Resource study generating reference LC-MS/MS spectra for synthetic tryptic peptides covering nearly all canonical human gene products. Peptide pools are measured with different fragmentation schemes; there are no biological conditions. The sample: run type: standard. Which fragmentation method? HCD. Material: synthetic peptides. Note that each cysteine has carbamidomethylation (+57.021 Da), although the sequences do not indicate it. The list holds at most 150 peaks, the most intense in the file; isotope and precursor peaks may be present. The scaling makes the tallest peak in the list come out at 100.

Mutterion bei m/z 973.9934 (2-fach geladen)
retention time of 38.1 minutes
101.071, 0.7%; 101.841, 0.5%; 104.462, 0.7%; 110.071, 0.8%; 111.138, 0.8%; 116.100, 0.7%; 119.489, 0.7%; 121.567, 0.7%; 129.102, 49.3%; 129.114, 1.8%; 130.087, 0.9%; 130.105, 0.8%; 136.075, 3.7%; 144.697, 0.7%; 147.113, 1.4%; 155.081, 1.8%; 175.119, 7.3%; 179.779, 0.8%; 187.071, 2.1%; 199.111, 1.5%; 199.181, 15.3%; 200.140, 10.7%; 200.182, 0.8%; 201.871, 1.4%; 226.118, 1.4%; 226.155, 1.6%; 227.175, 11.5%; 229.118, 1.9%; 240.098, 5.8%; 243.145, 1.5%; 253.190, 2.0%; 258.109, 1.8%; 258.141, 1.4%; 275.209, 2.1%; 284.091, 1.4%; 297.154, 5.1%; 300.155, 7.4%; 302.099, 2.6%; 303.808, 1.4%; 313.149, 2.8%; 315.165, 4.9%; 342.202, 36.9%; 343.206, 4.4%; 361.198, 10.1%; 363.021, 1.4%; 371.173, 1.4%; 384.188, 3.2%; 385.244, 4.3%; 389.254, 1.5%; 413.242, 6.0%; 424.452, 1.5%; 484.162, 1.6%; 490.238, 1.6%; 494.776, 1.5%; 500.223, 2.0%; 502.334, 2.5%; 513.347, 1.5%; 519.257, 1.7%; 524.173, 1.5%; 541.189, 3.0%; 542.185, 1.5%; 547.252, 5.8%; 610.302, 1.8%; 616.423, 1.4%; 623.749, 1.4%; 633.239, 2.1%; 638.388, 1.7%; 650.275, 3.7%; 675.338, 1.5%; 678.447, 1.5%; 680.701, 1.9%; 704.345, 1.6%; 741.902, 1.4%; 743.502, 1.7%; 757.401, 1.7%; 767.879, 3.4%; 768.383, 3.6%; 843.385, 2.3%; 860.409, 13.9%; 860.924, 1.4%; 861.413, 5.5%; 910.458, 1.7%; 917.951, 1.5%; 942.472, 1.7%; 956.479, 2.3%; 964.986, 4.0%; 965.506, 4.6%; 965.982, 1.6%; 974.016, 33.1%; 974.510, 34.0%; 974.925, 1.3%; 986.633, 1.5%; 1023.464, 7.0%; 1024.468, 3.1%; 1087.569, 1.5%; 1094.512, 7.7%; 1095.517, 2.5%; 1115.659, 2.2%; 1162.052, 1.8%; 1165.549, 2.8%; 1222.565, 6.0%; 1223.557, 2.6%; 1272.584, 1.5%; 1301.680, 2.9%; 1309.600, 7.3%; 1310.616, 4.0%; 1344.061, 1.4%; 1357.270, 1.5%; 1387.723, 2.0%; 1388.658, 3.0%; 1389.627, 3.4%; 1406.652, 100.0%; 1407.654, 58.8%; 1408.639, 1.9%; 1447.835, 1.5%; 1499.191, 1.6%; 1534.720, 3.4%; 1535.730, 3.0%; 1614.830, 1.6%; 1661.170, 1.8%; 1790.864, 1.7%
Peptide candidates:
1. LLDAKPSGAAYPICEWR (confidence 99%)
Modifications: only the fixed ones
Elemental formula: C88H135N23O25S
Cleavages seen: 14 of 16
Neutral mass: 1945.972 Da
Peak annotations:
y12 1406.652
y12 isotope 1407.654
b3 342.202
a2 199.181
y6 860.409
b2 227.175
int. AK 200.140
y2 361.198
y8 1094.512
int. LDA 300.155
y11 1309.600
y1 175.119
y7 1023.464
y10 1222.565
b4 413.242
int. PSGAAY 547.252
y6 isotope 861.413
int. DAK 315.165
b3 isotope 343.206
a4 385.244
parent-H2O++ 964.986
Imm-Y 136.075
y4 650.275
y13++ isotope 768.383
y13++ 767.879
y12-NH3 1389.627
int. PSGAA 384.188
y7 isotope 1024.468
y12-H2O 1388.658
int. PSGA 313.149
y9 1165.549
y10 isotope 1223.557
y8 isotope 1095.517
y6-NH3 843.385
int. DA 187.071
y4-NH3 633.239
int. LD 229.118
Imm-R 129.114
b6 638.388
y3 490.238
int. KP 226.155
b11 1087.569
y15++ 860.924
int. PIC 371.173
a2 isotope 200.182